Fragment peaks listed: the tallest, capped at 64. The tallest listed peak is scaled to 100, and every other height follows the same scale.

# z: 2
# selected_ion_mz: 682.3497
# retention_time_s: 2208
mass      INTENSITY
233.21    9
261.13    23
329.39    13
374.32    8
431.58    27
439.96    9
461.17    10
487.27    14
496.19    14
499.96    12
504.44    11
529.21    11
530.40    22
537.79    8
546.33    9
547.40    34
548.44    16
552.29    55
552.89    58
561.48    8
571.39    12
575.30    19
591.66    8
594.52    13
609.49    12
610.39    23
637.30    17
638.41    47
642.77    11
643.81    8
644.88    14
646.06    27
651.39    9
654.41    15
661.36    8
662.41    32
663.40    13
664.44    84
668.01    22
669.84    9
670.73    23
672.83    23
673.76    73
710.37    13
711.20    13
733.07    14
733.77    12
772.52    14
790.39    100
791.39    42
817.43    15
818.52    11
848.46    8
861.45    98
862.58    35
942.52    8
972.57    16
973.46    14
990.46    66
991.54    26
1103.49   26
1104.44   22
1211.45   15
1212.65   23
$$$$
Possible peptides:
1. FLLEAGADQEHK[Label:13C(6)] 0.99
Formula: C54[13C]6H92N16O20 | Calculated monoisotopic mass: 1362.6875 Da | Matched intensity: 48% | Bond coverage: 7 of 11 | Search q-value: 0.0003 | Observed mass: 1362.685 Da | Residues whose order the peaks leave open: F1-L2, G6-A7, Q9-H11
Assignments: 233.21 [a2], 261.13 [b2], 374.32 [b3], 546.33 [a5], 547.40 [y4], 548.44 [y4 13C], 552.29 [y10(2+)], 662.41 [y5], 663.40 [y5 13C], 673.76 [precursor-18(2+)], 790.39 [y7], 791.39 [y7 13C], 817.43 [b8], 861.45 [y8], 862.58 [y8 13C], 990.46 [y9], 991.54 [y9 13C], 1103.49 [y10], 1104.44 [y10 13C], 1211.45 [b11]

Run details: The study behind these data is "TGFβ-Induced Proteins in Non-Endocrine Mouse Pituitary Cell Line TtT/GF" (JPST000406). organism=Mus musculus. Sample details: strain: TtT/GF; material: cultured cells; silac mix: vehicle (light) and SB431542 TGFβ receptor I inhibitor (heavy); fraction: fraction 4. Digestion was done with trypsin. The mass spectrometer was LTQ Orbitrap. Expect fragment mass errors of up to 0.5 m/z.